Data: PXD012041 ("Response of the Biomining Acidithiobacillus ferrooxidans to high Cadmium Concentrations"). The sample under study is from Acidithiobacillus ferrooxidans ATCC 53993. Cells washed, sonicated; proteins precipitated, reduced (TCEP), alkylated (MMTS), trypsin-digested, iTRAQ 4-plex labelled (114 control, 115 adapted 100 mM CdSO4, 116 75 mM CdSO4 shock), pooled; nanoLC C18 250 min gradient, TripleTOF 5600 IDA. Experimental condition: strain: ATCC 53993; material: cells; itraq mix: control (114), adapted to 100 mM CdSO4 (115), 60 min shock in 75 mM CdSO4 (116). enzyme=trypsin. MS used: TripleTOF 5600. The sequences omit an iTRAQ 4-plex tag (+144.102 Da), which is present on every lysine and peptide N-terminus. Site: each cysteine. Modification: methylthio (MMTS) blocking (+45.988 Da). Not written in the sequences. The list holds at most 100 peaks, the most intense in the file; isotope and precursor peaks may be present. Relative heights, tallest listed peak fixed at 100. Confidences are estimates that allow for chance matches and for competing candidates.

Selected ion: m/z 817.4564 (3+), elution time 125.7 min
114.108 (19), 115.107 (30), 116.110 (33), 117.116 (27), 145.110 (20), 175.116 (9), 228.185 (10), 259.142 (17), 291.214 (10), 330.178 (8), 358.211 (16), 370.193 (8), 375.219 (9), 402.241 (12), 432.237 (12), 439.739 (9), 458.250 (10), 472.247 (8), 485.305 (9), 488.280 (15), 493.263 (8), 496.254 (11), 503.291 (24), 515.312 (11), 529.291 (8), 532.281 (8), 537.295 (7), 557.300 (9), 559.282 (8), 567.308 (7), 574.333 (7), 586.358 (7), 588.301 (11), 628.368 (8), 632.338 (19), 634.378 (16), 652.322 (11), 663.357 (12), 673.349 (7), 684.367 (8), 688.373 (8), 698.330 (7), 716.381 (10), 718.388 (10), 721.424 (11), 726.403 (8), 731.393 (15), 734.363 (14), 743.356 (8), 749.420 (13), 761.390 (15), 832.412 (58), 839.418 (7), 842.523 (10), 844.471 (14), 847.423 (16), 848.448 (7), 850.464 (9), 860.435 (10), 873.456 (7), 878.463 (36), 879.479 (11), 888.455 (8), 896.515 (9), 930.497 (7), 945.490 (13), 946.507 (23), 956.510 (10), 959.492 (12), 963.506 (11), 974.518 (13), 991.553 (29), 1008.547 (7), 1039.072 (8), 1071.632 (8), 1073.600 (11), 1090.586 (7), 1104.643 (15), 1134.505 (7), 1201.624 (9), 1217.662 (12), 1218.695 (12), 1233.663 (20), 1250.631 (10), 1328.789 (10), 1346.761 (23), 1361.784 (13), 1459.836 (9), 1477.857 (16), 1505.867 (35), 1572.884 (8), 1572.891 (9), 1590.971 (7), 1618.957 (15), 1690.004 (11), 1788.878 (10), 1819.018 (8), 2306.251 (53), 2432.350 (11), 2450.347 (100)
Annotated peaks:
y1 +R	175.116
y5	503.291
y6 +E	632.338
y7 +E	761.390
y8 +A	832.412
y9 +I	945.490
y11 +EK	1346.761
y12 +I	1459.836
y13 +L	1572.891
b4	749.420
b4(2+)	375.219
b5 +E	878.463
b5(2+)	439.739
b6 +L	991.553
b7 +I	1104.643
b8 +E	1233.663
b9 +K	1505.867
b10 +I	1618.957
b11 +A	1690.004
b12 +E	1819.018
y2-17	259.142
y3-17	358.211
y7-18	743.356
y12-18(2+)	721.424
b6-17	974.518
a5	850.464
precursor	2450.347
intact tag	145.110
reporter	114.108
reporter	115.107
reporter	116.110
reporter	117.116
Putative peptide: MNKSELIEKIAEEAGVTR, probability 0.99
Modifications: only the fixed ones
Chemical formula: C97[13C]9H184N27[15N]3O33S
Precursor mass error: -4.2 ppm
Share of listed intensity explained: 49%
Bonds covered: 11 of 17
Protein's organism: Acidithiobacillus ferrooxidans
Observed mass: 2449.347 Da
Stretches of unproven order: M1-S4, A14-T17